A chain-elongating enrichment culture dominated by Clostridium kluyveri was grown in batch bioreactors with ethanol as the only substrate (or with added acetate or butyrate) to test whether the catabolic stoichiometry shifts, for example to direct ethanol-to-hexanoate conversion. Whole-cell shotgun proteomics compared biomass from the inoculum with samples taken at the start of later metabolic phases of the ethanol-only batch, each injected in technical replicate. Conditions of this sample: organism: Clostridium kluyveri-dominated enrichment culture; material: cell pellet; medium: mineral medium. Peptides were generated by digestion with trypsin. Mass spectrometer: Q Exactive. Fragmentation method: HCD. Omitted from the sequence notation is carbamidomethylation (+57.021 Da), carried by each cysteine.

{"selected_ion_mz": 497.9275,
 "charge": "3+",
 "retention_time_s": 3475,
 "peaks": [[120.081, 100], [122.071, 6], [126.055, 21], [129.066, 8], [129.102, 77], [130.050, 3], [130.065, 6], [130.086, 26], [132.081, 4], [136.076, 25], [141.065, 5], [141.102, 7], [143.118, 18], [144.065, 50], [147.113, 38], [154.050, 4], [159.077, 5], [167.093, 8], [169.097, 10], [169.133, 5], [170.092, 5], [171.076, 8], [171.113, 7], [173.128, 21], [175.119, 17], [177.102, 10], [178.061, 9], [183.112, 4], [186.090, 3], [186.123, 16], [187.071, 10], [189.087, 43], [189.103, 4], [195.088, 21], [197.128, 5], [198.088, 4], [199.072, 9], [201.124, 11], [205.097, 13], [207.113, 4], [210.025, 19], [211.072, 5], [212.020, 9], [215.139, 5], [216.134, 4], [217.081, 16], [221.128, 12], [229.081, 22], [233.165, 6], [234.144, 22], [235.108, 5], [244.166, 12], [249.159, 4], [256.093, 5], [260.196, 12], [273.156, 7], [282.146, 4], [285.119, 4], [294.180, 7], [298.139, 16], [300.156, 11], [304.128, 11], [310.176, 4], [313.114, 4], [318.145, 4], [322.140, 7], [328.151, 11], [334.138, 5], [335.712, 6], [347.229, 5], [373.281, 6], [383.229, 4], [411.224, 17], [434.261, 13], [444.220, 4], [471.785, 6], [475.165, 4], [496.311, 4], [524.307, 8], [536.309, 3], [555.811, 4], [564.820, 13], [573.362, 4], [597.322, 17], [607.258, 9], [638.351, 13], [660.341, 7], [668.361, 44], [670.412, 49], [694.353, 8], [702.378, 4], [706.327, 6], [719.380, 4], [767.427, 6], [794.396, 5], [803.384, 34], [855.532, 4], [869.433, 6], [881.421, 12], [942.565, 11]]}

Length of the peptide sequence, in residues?
14 residues in total.

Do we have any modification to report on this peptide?
No, none to report.

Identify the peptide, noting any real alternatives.
1. DTFGESGKPAELLK	99%

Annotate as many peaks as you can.
y1 +K = 147.113, y2 +L = 260.196, y3 +L = 373.281, y5 +AE = 573.362, y6 +P = 670.412, y6 2+ = 335.712, y8 +GK = 855.532, y9 +S = 942.565, y9 2+ = 471.785, y10 2+ +E = 536.309, y11 2+ +G = 564.820, y12 2+ +F = 638.351, b2 +DT = 217.081, y1-H2O = 129.102, y1-NH3 = 130.086, y11-H2O 2+ = 555.811, b2-H2O = 199.072, a2 = 189.087, internal SGK = 273.156, internal PAE = 298.139, internal FGE = 334.138, internal PAEL = 411.224, internal PAELL = 524.307, F immonium = 120.081

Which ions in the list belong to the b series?
b2.

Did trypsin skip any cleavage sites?
None were missed.

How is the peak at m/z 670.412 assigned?
The peak at m/z 670.412 is the ion y6, which here means the last 6 residues (PAELLK), charge 1+.